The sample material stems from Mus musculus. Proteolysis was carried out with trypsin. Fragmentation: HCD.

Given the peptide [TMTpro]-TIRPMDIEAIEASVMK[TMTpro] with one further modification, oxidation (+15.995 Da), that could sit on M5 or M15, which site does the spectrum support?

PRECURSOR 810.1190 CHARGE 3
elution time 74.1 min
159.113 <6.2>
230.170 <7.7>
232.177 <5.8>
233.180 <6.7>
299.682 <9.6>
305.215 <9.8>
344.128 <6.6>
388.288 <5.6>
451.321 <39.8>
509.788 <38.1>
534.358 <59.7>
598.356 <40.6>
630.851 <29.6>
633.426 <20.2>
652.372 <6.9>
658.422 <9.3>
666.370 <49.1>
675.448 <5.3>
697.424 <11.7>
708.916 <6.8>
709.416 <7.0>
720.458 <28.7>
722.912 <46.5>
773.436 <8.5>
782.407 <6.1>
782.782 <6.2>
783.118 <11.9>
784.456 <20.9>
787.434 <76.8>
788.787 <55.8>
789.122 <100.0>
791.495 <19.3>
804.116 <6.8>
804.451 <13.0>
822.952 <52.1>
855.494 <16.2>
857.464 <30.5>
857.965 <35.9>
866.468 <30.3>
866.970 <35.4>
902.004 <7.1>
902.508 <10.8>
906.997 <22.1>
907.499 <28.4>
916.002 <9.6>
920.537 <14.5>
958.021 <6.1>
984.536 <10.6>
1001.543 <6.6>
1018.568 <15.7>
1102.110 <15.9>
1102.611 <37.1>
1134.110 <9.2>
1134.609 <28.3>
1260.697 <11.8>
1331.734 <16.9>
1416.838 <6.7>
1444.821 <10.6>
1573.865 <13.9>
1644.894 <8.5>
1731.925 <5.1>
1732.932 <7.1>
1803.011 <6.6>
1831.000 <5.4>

Ion(s) b9 2+ at 666.370, b11 2+ at 787.434 and b12 2+ at 822.952: match for M15, no match for M5. M15 is the site: [TMTpro]-TIRPMDIEAIEASVM[Oxidation]K[TMTpro].

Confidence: high, 99%
Peak identities: {"y2 2+": 299.68, "intact tag": 305.22, "PMD internal": 344.13, "y1": 451.32, "b6 2+": 509.79, "y2-CH4SO": 534.36, "y2": 598.36, "b8 2+": 630.85, "y3-CH4SO": 633.43, "b3-NH3": 658.42, "b9 2+": 666.37, "b3": 675.45, "y3": 697.42, "y4-CH4SO": 720.46, "b10 2+": 722.91, "y4": 784.46, "b11 2+": 787.43, "p-CH4SO 3+": 788.79, "p-CH4SO 3+ M+1": 789.12, "y5-CH4SO": 791.50, "p-H2O 3+": 804.12, "p-NH3 3+": 804.45, "b12 2+": 822.95, "y5": 855.49, "b13-H2O 2+": 857.46, "b13-H2O 2+ M+1": 857.97, "b13 2+": 866.47, "b13 2+ M+1": 866.97, "b14-H2O 2+": 907.00, "b14-H2O 2+ M+1": 907.50, "b14 2+": 916.00, "y6-CH4SO": 920.54, "y6": 984.54, "b6-NH3": 1001.54, "b6": 1018.57, "b8": 1260.70, "b9": 1331.73, "b10": 1444.82, "b11": 1573.87, "b12": 1644.89, "b13": 1731.93, "b13 M+1": 1732.93, "a14": 1803.01, "b14": 1831.00}